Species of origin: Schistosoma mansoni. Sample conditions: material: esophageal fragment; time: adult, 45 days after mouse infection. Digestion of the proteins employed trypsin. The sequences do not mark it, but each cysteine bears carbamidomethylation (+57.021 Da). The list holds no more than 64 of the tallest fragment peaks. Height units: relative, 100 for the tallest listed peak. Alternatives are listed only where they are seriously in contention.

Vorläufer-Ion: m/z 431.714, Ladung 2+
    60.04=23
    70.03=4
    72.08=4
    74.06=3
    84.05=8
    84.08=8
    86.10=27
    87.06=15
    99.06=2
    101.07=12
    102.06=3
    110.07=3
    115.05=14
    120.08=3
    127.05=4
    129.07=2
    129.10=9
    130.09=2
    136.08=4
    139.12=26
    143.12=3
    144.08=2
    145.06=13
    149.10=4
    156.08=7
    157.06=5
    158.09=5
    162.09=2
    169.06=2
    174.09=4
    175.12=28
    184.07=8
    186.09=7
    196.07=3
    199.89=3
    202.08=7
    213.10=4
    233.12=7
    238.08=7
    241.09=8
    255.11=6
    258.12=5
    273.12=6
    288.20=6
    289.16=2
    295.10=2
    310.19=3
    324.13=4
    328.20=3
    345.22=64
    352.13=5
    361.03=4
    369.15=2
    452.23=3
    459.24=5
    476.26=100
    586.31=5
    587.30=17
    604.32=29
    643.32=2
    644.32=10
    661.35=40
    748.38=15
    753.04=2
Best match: GGSGQMGLR (confidence 99%)
Theoretical neutral mass: 861.4127 Da | Source protein: Putative collagen alpha-1(V) chain (A0A5K4FDX2) | Order taken from the database: none
Peaks accounted for: 60.04 -> immonium S | 84.05 -> immonium Q-NH3 | 86.10 -> immonium L/I | 87.06 -> a2 | 101.07 -> immonium Q | 115.05 -> b2 | 127.05 -> int GS-H2O | 145.06 -> int GS | 158.09 -> y1-NH3 | 174.09 -> a3 | 175.12 -> y1 | 184.07 -> b3-H2O | 186.09 -> int GQ | 202.08 -> b3 | 241.09 -> b4-H2O | 255.11 -> int SGQ-H2O | 273.12 -> int SGQ | 288.20 -> y2 | 328.20 -> y3-NH3 | 345.22 -> y3 | 369.15 -> b5-H2O | 459.24 -> y4-NH3 | 476.26 -> y4 | 587.30 -> y5-NH3 | 604.32 -> y5 | 644.32 -> y6-NH3 | 661.35 -> y6 | 748.38 -> y7